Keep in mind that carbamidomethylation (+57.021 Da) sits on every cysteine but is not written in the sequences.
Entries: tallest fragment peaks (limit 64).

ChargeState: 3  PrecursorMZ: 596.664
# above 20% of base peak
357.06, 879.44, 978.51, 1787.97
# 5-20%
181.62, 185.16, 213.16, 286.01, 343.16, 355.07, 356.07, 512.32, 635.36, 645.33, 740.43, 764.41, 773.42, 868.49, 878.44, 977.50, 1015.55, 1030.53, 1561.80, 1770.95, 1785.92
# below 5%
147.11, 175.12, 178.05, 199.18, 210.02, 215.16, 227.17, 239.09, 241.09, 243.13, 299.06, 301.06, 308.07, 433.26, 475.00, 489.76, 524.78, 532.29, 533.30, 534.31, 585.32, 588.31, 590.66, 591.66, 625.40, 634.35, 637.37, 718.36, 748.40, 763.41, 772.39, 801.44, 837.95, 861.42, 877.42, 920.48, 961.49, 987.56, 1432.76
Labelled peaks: 147.11 y1 | 588.31 y5 | 645.33 y6 | 773.42 y7 | 524.78 y9(2+) | 512.32 b4 | 625.40 b5 | 740.43 b6 | 868.49 b7 | 1015.55 b8 | 748.40 b13-H2O(2+) | 987.56 a8 | 590.66 p-H2O(3+) | 1787.97 p
Proposed peptides:
#1 RILELDQFKGQQGQK - very strong, 99%
Mods: none
Formula: C78H130N24O24
Bond coverage: 8 of 14
Protein's organism: Homo sapiens
Measured neutral mass: 1786.970 Da
Order not shown by the fragments: R1-E4, Q11-Q14

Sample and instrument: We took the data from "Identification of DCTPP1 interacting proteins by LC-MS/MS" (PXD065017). The sample derives from Homo sapiens. Enzyme used for proteolysis: trypsin. Acquisition was done on Orbitrap Eclipse. Where isotope peaks gave a fragment's charge, it was converted to its singly charged m/z.